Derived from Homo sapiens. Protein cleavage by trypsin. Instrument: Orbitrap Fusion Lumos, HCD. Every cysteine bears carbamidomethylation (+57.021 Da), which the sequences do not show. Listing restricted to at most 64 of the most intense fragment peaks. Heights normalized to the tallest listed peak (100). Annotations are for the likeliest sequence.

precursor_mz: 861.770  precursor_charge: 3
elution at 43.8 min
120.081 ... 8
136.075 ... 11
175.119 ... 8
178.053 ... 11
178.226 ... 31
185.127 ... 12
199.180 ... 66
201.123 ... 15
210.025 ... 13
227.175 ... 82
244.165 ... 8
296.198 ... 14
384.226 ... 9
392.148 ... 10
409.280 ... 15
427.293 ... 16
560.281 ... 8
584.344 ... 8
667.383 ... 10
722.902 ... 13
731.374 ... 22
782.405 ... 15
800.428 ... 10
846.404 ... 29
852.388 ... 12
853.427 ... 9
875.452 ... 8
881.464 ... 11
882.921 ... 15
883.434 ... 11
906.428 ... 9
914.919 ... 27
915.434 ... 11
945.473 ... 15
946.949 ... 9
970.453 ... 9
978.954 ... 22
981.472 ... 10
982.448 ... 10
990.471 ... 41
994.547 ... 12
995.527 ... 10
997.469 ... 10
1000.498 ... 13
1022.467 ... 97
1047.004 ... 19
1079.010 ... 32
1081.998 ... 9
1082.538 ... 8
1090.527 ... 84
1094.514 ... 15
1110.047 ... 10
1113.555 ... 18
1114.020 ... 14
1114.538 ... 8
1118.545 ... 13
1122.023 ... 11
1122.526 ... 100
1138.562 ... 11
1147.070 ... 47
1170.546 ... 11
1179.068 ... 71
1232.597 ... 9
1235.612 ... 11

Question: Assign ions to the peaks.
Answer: 185.127 -> y(1), 384.226 -> y(3), 584.344 -> y(5), 731.374 -> y(6), 846.404 -> y(7), 945.473 -> y(8), 914.919 -> y(16)(2+), 978.954 -> y(17)(2+), 1022.467 -> y(18)(2+), 1079.010 -> y(19)(2+), 1122.526 -> y(20)(2+), 1179.068 -> y(21)(2+), 1235.612 -> y(22)(2+), 227.175 -> b(2), 427.293 -> b(4), 782.405 -> y(7)-CH4SO, 882.921 -> y(16)-CH4SO(2+), 946.949 -> y(17)-CH4SO(2+), 990.471 -> y(18)-CH4SO(2+), 1090.527 -> y(20)-CH4SO(2+), 1114.020 -> y(20)-NH3(2+), 1147.070 -> y(21)-CH4SO(2+), 1170.546 -> y(21)-NH3(2+), 409.280 -> b(4)-H2O, 199.180 -> a(2), 201.123 -> int. IS

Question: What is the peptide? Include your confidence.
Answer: {"LLISLSQGNR[Label:13C(6)15N(4)]DESTNVDM[Oxidation]SLAQR[Label:13C(6)15N(4)]": "high"}

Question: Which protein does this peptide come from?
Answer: Annexin A11 (ANXA11, P50995), residues 337 to 359.

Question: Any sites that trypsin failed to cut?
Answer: The peptide contains none.

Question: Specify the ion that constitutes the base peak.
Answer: m/z 1122.526 corresponds to y(20)(2+), i.e. the last 20 residues (SLSQGNRDESTNVDMSLAQR), charge 2+.

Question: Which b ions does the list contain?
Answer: b2 and b4.